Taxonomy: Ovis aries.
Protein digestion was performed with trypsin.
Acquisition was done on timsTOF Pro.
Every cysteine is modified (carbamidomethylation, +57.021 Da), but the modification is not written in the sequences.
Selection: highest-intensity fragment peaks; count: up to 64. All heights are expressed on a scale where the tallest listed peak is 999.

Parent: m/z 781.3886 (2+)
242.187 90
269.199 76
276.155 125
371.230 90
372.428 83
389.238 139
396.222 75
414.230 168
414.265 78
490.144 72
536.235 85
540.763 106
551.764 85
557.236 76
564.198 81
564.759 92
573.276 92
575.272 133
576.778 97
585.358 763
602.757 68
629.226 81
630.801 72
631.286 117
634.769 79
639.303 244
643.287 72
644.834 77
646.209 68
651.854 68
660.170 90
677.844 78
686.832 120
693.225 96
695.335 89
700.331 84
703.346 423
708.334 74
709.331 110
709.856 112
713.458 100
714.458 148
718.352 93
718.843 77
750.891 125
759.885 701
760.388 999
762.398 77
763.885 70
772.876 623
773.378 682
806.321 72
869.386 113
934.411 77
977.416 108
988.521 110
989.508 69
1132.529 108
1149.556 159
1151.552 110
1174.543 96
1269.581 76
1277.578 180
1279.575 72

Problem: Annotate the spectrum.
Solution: 276.155: y2+ | 389.238: y3+ | 585.358: y5+ | 713.458: y6+ | 988.521: y8+ | 1277.578: y10+ | 639.303: y10++ | 703.346: y11++ | 414.230: b3+ | 977.416: b7+ | 708.334: b11++ | 371.230: y3-H2O+ | 396.222: b3-H2O+ | 557.236: b4-NH3+ | 1269.581: b10-NH3+ | 772.876: prec-NH3++ | 773.378: prec-NH3++ M+1

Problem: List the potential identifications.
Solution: (+43.01)-LKECCDKPVLEK
Certainty: 0.85